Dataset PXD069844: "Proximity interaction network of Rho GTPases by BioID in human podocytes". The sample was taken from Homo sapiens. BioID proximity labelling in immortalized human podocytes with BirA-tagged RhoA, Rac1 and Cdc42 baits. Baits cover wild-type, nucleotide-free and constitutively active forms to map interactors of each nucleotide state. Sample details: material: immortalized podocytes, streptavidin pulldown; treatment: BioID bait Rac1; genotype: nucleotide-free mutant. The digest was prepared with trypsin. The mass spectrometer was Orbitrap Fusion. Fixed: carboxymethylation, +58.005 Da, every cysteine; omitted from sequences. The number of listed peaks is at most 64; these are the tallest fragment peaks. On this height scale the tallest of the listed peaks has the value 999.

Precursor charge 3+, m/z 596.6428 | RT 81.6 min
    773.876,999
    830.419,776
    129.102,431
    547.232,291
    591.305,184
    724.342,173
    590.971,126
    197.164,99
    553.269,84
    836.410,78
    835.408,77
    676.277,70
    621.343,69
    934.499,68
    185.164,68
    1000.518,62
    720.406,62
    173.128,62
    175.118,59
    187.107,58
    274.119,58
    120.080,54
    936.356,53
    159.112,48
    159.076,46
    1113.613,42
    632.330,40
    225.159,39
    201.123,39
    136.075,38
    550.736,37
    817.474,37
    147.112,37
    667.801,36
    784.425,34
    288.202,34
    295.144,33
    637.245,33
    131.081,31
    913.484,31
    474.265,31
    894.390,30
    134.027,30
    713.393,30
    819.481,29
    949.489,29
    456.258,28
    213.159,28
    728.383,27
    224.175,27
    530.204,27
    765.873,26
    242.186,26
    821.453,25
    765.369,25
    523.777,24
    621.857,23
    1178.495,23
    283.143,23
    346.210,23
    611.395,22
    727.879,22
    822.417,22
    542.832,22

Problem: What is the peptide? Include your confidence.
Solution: KIVLRLECVEPNCR
Assignment confidence: secure, 99%
Other candidates: none

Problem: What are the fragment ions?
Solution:
y1+: 175.118
IV-CO internal: 185.164
IV internal: 213.159
b2-H2O+: 224.175
b2-NH3+: 225.159
b2+: 242.186
y4++: 274.119
y4-NH3+: 530.204
y4+: 547.232
parent-NH3+++: 590.971
parent-NH3+++ 13C: 591.305
b10++: 621.343
y10++: 667.801
y5+: 676.277
y11++: 724.342
y12-NH3++: 765.369
y12-NH3++ 13C: 765.873
y12++: 773.876
y13++: 830.419
y7+: 936.356
y9+: 1178.495

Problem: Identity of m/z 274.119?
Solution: The peak at m/z 274.119 belongs to y4++, i.e. the last 4 residues (PNCR), charge 2+.

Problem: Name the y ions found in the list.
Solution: y1, y4, y5, y7, y9, y10, y11, y12 and y13.